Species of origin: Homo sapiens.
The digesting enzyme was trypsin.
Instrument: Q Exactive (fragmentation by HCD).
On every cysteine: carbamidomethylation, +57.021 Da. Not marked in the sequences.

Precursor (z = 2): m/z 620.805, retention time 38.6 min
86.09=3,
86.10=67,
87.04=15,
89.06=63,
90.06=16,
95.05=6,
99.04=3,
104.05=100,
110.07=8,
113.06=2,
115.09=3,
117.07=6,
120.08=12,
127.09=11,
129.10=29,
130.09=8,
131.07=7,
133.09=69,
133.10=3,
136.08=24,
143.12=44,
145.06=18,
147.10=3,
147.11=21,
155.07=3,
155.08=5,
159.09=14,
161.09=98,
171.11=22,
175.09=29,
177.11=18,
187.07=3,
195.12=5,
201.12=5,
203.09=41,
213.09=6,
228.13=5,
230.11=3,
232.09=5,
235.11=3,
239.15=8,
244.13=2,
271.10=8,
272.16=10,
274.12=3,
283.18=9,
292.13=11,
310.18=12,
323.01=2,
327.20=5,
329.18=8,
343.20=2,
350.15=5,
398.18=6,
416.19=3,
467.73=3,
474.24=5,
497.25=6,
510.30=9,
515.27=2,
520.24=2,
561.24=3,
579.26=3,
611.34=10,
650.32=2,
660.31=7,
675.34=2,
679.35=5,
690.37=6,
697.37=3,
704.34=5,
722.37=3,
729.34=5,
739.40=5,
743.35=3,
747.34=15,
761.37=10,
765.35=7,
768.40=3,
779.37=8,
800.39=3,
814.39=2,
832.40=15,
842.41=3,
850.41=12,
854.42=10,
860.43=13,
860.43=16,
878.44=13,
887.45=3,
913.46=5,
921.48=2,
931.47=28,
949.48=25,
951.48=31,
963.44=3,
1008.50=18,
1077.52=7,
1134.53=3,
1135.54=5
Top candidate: VAGTWYSLAMAA [high]
Theoretical neutral mass: 1239.5958 Da | Intensity explained: 50% | Bonds covered: 9 of 11 | Protein match: Beta-lactoglobulin (LGB, P02754) | Protein positions: 31-42 | Taxon: Bos taurus | Neutral mass: 1239.595 Da | Stretches of unproven order: V1-A2, Y6-S7
Marked peaks: {"L/I immonium": 86.10, "y_1": 90.06, "M immonium": 104.05, "Y immonium": 136.08, "a_2": 143.12, "W immonium": 159.09, "y_2": 161.09, "b_2": 171.11, "internal AM-CO": 175.09, "internal SL": 201.12, "internal AM": 203.09, "b_3": 228.13, "internal AGT": 230.11, "internal SLA": 272.16, "y_3-H2O": 274.12, "y_3": 292.13, "b_4": 329.18, "internal WY": 350.15, "internal AGTW": 416.19, "b_5-H2O": 497.25, "b_5": 515.27, "b_6-H2O": 660.31, "b_7-H2O": 747.34, "b_7": 765.35, "b_8-H2O": 860.43, "b_8": 878.44, "a_9": 921.48, "b_9-H2O": 931.47, "b_9": 949.48}